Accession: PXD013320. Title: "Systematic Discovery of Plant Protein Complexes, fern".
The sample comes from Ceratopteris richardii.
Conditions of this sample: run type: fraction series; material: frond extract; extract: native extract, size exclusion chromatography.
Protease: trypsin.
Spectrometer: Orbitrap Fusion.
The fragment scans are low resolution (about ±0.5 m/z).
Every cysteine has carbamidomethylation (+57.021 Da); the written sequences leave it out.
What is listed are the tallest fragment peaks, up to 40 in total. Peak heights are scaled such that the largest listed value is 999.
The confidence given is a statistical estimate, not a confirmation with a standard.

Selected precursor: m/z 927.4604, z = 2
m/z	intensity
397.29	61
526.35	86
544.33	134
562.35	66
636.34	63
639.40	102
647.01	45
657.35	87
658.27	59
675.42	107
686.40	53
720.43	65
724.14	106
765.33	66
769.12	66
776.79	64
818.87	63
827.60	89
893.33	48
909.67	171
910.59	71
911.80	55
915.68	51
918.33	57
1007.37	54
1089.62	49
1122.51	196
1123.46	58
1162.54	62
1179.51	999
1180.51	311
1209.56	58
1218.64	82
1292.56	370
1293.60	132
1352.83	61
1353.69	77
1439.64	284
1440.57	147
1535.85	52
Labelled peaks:
y6: 636.34
y7: 765.33
y8: 893.33
y9: 1007.37
y10: 1122.51
y11: 1179.51
y12: 1292.56
y12²⁺: 647.01
y13: 1439.64
y13²⁺: 720.43
y15²⁺: 827.60
b5: 562.35
b6: 675.42
b10: 1089.62
b11: 1218.64
y11-NH3: 1162.54
b4-H2O: 397.29
b5-H2O: 544.33
b6-H2O: 657.35
y10 iso1: 1123.46
y11 iso1: 1180.51
y12 iso1: 1293.60
y13 iso1: 1440.57
First choice: SLTIFIGDNQESTEATK 99%
Elemental formula: C79H128N20O31
Theoretical neutral mass: 1852.9054 Da
Matched intensity: 74%
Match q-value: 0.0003
From protein: PITH domain-containing protein (KP509_33G013600, A0A8T2QP74)
Species: Ceratopteris richardii
Neutral mass: 1852.906 Da